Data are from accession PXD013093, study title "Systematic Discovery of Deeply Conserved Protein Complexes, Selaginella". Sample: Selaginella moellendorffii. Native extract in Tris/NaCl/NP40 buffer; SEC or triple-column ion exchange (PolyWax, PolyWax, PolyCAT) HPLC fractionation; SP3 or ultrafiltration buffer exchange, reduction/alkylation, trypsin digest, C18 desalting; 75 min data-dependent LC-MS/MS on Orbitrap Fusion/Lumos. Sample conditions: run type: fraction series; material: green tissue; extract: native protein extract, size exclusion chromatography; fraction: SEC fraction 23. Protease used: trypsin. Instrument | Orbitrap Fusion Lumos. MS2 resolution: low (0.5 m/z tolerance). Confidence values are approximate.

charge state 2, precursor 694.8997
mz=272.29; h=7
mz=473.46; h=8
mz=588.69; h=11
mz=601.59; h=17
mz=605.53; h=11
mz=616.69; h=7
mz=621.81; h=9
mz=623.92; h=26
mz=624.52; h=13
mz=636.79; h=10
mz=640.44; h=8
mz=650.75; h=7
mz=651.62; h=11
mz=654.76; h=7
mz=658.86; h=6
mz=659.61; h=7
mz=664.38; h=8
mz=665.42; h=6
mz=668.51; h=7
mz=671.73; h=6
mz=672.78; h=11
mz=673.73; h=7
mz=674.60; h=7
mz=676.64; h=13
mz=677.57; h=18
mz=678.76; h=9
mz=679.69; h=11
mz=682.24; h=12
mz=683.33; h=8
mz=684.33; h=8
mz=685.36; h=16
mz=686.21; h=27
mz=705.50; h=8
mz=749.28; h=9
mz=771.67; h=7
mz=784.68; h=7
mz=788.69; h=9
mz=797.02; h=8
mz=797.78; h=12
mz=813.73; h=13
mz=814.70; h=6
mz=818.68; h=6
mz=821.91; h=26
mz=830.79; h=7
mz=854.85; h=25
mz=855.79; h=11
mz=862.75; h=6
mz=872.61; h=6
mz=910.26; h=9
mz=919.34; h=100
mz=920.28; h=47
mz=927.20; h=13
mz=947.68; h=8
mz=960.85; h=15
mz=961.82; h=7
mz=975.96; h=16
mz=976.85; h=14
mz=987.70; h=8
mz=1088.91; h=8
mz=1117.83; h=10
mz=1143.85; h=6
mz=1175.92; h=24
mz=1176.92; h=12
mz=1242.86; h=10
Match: NVSQFLVQAGVVK
Confidence: confident, 99%
Next best: none in contention
Mods: none; Elemental formula: C63H105N17O18; Theoretical neutral mass: 1387.7823 Da; Explained intensity: 24%; Backbone bonds with an ion: 9 of 12; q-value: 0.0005; Protein match: SUI1 domain-containing protein (SELMODRAFT_268797, D8QQ05); Taxon: Selaginella moellendorffii; Measured neutral mass: 1387.785 Da; Residues the ladder does not order: N1-V2, L6-V7, G10-V11
Interpreted peaks: y5 (473.46), y11++ (588.69), y6 (601.59), b6-H2O (671.73), p-H2O++ (686.21), b7-NH3 (771.67), b7 (788.69), y8 (813.73), y8 M+1 (814.70), y9 (960.85), y9 M+1 (961.82), b9 (987.70), y10 (1088.91), b11 (1143.85), y11 (1175.92), y11 M+1 (1176.92), b12 (1242.86)